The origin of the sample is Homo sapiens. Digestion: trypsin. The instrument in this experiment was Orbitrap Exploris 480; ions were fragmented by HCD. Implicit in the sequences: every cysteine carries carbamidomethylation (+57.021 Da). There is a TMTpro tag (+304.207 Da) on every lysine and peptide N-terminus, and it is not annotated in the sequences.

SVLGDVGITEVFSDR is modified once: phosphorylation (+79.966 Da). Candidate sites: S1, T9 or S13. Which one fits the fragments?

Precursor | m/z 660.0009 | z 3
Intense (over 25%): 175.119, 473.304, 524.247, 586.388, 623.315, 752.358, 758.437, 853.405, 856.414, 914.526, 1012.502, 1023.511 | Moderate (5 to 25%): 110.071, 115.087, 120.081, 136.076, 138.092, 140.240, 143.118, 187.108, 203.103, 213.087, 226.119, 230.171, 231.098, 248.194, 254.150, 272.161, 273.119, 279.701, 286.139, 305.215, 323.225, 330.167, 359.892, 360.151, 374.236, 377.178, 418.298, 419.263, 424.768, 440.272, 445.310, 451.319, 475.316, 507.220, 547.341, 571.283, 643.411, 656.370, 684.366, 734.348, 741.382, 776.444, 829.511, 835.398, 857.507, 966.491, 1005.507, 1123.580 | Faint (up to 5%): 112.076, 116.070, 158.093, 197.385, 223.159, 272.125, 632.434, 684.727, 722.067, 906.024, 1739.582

The peptide is S[+79.9663]VLGDVGITEVFSDR; the site is S1. y7+ at 853.405, b5+ at 856.414 and y9+ at 1023.511 can be explained by S1 but not by T9. The ion evidence from y5+ at 623.315, y7+ at 853.405 and y9+ at 1023.511 matches a modified S1 and not a modification on S13.

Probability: 99%
Peak identities:
m/z 120.081: imm(F)
m/z 158.093: y1-NH3+
m/z 175.119: y1+
m/z 203.103: internal-TE-CO
m/z 213.087: internal-TE-H2O
m/z 231.098: internal-TE
m/z 254.150: internal-GIT-H2O
m/z 272.125: internal-GDV
m/z 272.161: internal-GIT
m/z 273.119: y2-NH3+
m/z 286.139: internal-LGD
m/z 305.215: cleaved tag
m/z 330.167: internal-TEV
m/z 360.151: y3-NH3+
m/z 377.178: y3+
m/z 473.304: b2-H3PO4+
m/z 507.220: y4-NH3+
m/z 524.247: y4+
m/z 571.283: b2+
m/z 586.388: b3-H3PO4+
m/z 623.315: y5+
m/z 643.411: b4-H3PO4+
m/z 656.370: a3+
m/z 684.366: b3+
m/z 734.348: y6-H2O+
m/z 741.382: b4+
m/z 752.358: y6+
m/z 758.437: b5-H3PO4+
m/z 835.398: y7-H2O+
m/z 853.405: y7+
m/z 856.414: b5+
m/z 857.507: b6-H3PO4+
m/z 914.526: b7-H3PO4+
m/z 966.491: y8+
m/z 1005.507: y9-H2O+
m/z 1012.502: b7+
m/z 1023.511: y9+